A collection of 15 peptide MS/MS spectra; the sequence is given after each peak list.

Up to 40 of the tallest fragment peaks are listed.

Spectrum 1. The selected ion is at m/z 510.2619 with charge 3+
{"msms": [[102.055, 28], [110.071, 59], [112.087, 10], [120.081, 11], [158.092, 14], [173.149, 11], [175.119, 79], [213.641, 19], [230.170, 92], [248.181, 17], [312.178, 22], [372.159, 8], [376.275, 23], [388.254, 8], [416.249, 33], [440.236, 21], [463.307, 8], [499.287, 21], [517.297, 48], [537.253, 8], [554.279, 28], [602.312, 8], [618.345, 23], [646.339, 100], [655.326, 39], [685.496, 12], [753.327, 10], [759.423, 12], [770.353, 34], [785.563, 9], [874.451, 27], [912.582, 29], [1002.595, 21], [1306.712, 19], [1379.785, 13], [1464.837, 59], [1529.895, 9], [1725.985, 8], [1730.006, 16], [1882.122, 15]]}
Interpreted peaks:
102.055 imm(E)
110.071 imm(H)
112.087 imm(R-NH3)
158.092 y1-NH3
175.119 y1
230.170 cleaved tag
312.178 y2
388.254 a1
416.249 b1
440.236 y3
499.287 b2-H2O
517.297 b2
537.253 y4-NH3
554.279 y4
618.345 a3
646.339 b3
655.326 y5
753.327 y6-NH3
759.423 b4
770.353 y6
874.451 b5
Top hit: [+229.1629]-WTELDTNQHR
P(correct): 0.99

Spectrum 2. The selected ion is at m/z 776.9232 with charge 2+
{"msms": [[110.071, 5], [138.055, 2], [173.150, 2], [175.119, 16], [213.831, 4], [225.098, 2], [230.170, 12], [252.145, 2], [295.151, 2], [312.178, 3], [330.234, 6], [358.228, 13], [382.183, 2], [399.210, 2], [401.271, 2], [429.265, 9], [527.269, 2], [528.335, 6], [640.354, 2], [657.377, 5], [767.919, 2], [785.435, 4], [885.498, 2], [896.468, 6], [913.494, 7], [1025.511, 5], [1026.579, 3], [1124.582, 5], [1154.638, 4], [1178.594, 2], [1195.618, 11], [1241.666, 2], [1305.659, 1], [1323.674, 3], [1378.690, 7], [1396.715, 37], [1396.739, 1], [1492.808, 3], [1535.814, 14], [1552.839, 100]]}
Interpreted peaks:
110.071 imm(H)
175.119 y1
230.170 cleaved tag
295.151 y2-NH3
312.178 y2
330.234 a1
358.228 b1
382.183 y3-NH3
399.210 y3
401.271 a2
429.265 b2
527.269 y4
528.335 b3
640.354 y5
657.377 b4
767.919 prec-H2O++
785.435 b5
885.498 a6
896.468 y7
913.494 b6
1025.511 y8
1026.579 b7
1124.582 y9
1154.638 b8
1178.594 y10-NH3
1195.618 y10
1241.666 b9
1552.839 prec
Top hit: [+229.1629]-QAVEQQIQSHR
P(correct): 0.99

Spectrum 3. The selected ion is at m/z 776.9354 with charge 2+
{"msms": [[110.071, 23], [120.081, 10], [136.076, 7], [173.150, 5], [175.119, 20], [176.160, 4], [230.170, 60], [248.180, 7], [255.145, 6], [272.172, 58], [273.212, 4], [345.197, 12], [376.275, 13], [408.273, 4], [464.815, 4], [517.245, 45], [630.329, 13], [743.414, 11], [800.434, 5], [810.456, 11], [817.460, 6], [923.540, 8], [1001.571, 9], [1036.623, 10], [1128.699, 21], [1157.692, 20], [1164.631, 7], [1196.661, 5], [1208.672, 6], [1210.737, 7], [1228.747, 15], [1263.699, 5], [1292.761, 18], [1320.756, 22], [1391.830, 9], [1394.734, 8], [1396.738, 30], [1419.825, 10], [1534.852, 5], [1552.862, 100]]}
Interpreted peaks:
136.076 imm(Y)
230.170 cleaved tag
345.197 b1
517.245 b3
630.329 b4
743.414 b5
800.434 b6
810.456 y5
923.540 y6
1036.623 y7
1157.692 b7
1208.672 y9
1292.761 a8
1320.756 b8
1391.830 a9
1419.825 b9
1552.862 prec
Top hit: [+229.1629]-DGDILGK[+229.1629]YVD
P(correct): 0.99

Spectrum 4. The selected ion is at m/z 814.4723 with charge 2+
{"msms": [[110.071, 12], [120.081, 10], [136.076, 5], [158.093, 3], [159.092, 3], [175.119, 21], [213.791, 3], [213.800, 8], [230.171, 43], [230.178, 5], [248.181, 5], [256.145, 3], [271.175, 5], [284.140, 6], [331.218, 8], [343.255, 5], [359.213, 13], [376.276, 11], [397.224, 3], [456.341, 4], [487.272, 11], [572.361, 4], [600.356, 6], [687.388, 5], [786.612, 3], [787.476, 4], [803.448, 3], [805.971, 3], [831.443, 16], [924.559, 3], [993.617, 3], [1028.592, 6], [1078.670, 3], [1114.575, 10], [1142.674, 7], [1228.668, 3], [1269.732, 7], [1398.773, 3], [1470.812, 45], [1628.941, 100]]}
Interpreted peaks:
158.093 y1-NH3
159.092 imm(W)
175.119 y1
230.171 cleaved tag
271.175 y2-NH3
331.218 a1
359.213 b1
397.224 internal PWI
487.272 b2
572.361 a3
600.356 b3
687.388 b4
803.448 a6
831.443 b6
1028.592 y9
1114.575 b8
1269.732 y11
Top hit: [+229.1629]-EQLSGSPWILLR
P(correct): 0.99

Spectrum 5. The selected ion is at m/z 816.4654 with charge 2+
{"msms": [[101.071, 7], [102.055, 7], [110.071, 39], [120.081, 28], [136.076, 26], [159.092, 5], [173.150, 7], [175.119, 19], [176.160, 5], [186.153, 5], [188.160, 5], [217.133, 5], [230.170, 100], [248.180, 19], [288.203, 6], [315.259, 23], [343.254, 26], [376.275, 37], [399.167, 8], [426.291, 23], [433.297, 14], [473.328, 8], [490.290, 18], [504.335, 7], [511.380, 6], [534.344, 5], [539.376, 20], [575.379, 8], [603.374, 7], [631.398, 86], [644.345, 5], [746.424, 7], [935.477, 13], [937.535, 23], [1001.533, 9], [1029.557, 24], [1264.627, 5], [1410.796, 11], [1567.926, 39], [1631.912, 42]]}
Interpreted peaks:
159.092 imm(W)
230.170 cleaved tag
315.259 a1
343.254 b1
376.275 y1
399.167 internal PWD
426.291 b2-CH4SO
433.297 y2
490.290 b2
534.344 y3
539.376 b3-CH4SO
575.379 a3
603.374 b3
631.398 y4
746.424 y5
937.535 b6-CH4SO
1001.533 b6
1029.557 y7
Top hit: [+229.1629]-IM[+15.9949]LPWDPTGK[+229.1629]
P(correct): 0.99

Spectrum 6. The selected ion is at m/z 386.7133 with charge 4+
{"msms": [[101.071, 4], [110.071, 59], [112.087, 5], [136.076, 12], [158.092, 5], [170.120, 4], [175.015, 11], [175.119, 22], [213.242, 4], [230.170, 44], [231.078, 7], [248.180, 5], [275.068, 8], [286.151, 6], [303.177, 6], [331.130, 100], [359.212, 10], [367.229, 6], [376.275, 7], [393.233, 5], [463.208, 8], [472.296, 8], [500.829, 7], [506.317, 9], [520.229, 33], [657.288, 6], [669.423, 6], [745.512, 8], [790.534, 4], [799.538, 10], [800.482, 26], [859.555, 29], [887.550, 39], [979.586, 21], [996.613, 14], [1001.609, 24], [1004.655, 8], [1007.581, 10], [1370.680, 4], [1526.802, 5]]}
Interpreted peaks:
101.071 imm(Q)
110.071 imm(H)
112.087 imm(R-NH3)
158.092 y1-NH3
175.119 y1
230.170 cleaved tag
286.151 y2-NH3
303.177 y2
463.208 y3
520.229 y4
657.288 y5
745.512 a2
859.555 a3
887.550 b3
1007.581 b4-NH3
Top hit: [+229.1629]-WK[+229.1629]NHGC[+57.0215]QR
P(correct): 0.99

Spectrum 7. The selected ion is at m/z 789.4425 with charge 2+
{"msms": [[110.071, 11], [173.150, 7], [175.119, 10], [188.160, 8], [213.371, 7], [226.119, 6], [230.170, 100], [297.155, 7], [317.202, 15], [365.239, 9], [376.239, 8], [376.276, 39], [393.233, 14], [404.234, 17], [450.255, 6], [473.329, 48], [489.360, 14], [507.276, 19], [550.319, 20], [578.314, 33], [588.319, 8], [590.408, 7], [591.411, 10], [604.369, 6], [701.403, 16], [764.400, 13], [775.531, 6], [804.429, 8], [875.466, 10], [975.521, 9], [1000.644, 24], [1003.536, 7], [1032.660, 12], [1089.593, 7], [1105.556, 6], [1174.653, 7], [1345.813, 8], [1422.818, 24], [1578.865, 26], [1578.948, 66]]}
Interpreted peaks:
230.170 cleaved tag
317.202 b1
376.239 a2
376.276 y1
404.234 b2
473.329 y2
588.319 b4
604.369 y3
701.403 b5
764.400 y4
1105.556 b8
1174.653 y8
Top hit: [+229.1629]-SSPSIIC[+57.0215]MPK[+229.1629]
P(correct): 0.99

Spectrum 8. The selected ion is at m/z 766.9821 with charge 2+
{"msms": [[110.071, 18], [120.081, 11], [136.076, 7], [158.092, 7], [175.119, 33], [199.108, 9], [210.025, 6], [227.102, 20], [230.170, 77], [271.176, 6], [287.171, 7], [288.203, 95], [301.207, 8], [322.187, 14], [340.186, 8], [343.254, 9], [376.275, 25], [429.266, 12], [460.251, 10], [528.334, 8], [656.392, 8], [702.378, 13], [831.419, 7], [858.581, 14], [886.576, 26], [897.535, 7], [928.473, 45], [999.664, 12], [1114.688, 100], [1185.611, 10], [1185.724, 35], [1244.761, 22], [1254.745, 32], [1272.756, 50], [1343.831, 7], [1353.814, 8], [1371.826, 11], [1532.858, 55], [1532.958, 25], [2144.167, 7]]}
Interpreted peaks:
120.081 imm(F)
230.170 cleaved tag
301.207 b1
376.275 y1
429.266 b2
528.334 b3
656.392 b4
897.535 b6
1532.958 prec
Top hit: [+229.1629]-AQVQLQLFK[+229.1629]
P(correct): 0.90

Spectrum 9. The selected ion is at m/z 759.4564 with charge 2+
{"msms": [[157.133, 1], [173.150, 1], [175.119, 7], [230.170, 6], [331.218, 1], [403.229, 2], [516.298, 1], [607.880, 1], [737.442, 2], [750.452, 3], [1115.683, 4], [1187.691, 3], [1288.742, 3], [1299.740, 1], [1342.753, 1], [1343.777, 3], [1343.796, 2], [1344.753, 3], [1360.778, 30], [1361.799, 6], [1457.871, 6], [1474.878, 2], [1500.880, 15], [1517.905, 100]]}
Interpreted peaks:
175.119 y1
230.170 cleaved tag
331.218 b1
403.229 y3
516.298 b3
607.880 b7++
750.452 prec-H2O++
1115.683 b6
1187.691 y8
1343.796 b8
1517.905 prec
Top hit: [+229.1629]-TGQIK[+229.1629]EVER
P(correct): 0.90

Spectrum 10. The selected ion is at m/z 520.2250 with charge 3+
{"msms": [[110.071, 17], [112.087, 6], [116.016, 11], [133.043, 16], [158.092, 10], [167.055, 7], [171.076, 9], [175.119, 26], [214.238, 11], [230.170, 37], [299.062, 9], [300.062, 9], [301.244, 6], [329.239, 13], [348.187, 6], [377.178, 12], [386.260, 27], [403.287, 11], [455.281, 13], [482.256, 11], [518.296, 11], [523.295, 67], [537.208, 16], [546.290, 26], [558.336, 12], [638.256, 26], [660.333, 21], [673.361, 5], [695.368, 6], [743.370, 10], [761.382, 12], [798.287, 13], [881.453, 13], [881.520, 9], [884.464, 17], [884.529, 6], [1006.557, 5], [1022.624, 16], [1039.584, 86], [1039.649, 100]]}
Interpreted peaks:
112.087 imm(R-NH3)
133.043 imm(C(cam))
158.092 y1-NH3
175.119 y1
230.170 cleaved tag
301.244 a1
329.239 b1
377.178 y3
386.260 b2
518.296 a3
537.208 y4
546.290 b3
638.256 y5
660.333 b4
743.370 b5-H2O
761.382 b5
798.287 y6
Top hit: [+229.1629]-VGC[+57.0215]NTC[+57.0215]TC[+57.0215]DSR
P(correct): 0.99

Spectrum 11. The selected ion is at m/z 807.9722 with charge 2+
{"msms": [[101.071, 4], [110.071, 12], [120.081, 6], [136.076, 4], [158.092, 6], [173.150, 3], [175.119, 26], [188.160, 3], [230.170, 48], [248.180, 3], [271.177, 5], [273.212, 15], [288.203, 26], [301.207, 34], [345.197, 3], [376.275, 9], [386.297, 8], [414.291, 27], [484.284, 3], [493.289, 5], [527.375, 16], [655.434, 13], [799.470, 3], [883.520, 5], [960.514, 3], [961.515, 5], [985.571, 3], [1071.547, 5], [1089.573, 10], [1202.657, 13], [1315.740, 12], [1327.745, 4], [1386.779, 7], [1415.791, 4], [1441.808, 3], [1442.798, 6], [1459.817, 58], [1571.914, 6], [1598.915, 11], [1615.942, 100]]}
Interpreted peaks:
101.071 imm(Q)
158.092 y1-NH3
175.119 y1
230.170 cleaved tag
271.177 y2-NH3
273.212 a1
288.203 y2
301.207 b1
386.297 a2
414.291 b2
527.375 b3
655.434 b4
883.520 b6
960.514 y8
1071.547 y9-NH3
1327.745 b10
Top hit: [+229.1629]-ALLQNNTLTELR
P(correct): 0.99

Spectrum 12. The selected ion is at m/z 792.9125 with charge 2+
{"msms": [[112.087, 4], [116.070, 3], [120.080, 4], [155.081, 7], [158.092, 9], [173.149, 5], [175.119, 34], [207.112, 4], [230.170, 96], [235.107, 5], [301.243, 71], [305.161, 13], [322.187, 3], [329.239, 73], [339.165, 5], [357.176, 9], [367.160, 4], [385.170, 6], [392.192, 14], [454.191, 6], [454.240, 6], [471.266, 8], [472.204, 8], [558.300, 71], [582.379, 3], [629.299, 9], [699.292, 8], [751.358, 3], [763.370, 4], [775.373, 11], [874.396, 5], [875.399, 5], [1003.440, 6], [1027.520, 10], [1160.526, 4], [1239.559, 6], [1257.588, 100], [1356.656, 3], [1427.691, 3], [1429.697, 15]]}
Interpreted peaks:
112.087 imm(R-NH3)
155.081 internal PG
158.092 y1-NH3
175.119 y1
230.170 cleaved tag
301.243 a1
329.239 b1
454.240 y4-NH3
471.266 y4
558.300 y5
582.379 b4
874.396 y8
875.399 y8 isotope
1003.440 y9
1027.520 b8
1239.559 y12-NH3
Top hit: [+229.1629]-VPGVENSDSPAQR
P(correct): 0.99

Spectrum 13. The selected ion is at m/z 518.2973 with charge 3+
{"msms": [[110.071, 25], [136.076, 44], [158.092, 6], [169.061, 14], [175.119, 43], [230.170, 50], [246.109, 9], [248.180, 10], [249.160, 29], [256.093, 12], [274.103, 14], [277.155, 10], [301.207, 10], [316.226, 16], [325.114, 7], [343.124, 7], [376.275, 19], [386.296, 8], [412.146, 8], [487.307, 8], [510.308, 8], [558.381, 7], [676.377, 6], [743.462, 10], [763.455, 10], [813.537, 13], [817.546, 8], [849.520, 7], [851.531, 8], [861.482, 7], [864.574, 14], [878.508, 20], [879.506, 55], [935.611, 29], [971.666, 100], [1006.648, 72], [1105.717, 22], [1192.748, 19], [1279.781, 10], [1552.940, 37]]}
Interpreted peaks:
169.061 b2-H2O
230.170 cleaved tag
246.109 a3
256.093 b3-H2O
274.103 b3
343.124 b4-H2O
376.275 y1
864.574 y3
935.611 y4
1006.648 y5
1105.717 y6
1192.748 y7
1279.781 y8
Top hit: [+42.0106]-SGSSSVAAMK[+229.1629]K[+229.1629]
P(correct): 0.99

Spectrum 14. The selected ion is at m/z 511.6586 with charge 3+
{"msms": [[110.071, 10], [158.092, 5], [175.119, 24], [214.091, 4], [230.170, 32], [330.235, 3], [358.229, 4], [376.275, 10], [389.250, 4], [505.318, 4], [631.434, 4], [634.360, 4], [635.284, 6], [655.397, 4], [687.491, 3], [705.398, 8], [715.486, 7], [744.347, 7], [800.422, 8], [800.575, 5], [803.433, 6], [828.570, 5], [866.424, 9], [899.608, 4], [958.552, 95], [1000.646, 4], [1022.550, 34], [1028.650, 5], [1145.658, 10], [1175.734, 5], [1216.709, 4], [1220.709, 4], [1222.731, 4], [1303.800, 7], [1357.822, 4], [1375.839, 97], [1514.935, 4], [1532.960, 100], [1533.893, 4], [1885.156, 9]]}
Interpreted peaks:
230.170 cleaved tag
330.235 a1
358.229 b1
376.275 y1
505.318 y2
634.360 y3
687.491 a2
705.398 y4
715.486 b2
800.575 a3
828.570 b3
899.608 b4
1028.650 b5
1175.734 y6
1532.960 prec
Top hit: [+229.1629]-QK[+229.1629]IAEEK[+229.1629]
P(correct): 0.90

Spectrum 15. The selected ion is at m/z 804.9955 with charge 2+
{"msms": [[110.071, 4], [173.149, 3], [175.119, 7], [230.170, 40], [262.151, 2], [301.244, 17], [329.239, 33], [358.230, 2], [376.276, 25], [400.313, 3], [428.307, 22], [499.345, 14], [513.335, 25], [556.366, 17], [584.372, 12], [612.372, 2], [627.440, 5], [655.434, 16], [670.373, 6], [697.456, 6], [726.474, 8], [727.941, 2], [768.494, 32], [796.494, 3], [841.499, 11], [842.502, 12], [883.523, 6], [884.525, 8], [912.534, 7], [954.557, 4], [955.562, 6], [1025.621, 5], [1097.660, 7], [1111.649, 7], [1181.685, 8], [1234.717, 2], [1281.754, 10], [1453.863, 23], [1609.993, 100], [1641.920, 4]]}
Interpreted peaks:
110.071 imm(H)
230.170 cleaved tag
376.276 y1
513.335 y2
584.372 y3
697.456 y4
912.534 b8
1025.621 b9
Top hit: [+229.1629]-ALGSLPSGLAHK[+229.1629]
P(correct): 0.90

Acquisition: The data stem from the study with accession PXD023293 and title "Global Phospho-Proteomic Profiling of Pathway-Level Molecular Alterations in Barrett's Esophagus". Source organism: Homo sapiens. Digestion enzyme: trypsin. For these measurements the instrument was Q Exactive HF-X. These are deconvoluted peaks, so an ion of higher charge, the precursor included, can appear at its 1+ m/z.